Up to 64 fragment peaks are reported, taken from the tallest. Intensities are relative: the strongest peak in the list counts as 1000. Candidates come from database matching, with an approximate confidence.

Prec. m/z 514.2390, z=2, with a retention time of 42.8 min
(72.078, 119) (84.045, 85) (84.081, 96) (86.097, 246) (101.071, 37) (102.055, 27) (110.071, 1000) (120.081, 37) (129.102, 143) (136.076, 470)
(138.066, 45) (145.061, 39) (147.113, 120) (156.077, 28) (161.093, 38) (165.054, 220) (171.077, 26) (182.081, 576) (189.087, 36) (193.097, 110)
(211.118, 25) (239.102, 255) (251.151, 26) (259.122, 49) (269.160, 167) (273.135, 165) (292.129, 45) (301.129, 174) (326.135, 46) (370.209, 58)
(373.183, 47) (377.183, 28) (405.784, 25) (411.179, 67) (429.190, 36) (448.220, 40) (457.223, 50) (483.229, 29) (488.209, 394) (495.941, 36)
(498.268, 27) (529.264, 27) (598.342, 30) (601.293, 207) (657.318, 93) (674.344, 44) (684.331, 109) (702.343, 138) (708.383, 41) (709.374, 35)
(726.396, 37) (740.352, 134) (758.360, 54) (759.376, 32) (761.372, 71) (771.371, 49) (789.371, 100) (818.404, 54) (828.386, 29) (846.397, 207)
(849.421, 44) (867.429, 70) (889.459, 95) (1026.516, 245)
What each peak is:
* 86.097 = immonium L/I
* 136.076 = immonium Y
* 182.081 = y1
* 239.102 = y2
* 326.135 = y3
* 373.183 = b3
* 488.209 = b4
* 601.293 = b5
* 674.344 = a6
* 684.331 = b6-H2O
* 702.343 = b6
* 789.371 = b7
* 818.404 = a8
* 828.386 = b8-H2O
* 846.397 = b8
Interpretation: RTDDITSGY [very high]
Calculated monoisotopic mass: 1026.4618 Da | Bond coverage: 6 of 8 | Species: Homo sapiens | Residues whose order the peaks leave open: R1-D3

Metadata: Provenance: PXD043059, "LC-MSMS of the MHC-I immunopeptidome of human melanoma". The sample under study is from Homo sapiens. Sample conditions: extract: MHC class I immunoprecipitated peptides. The samples were not digested with a protease. Instrument used: orbitrap.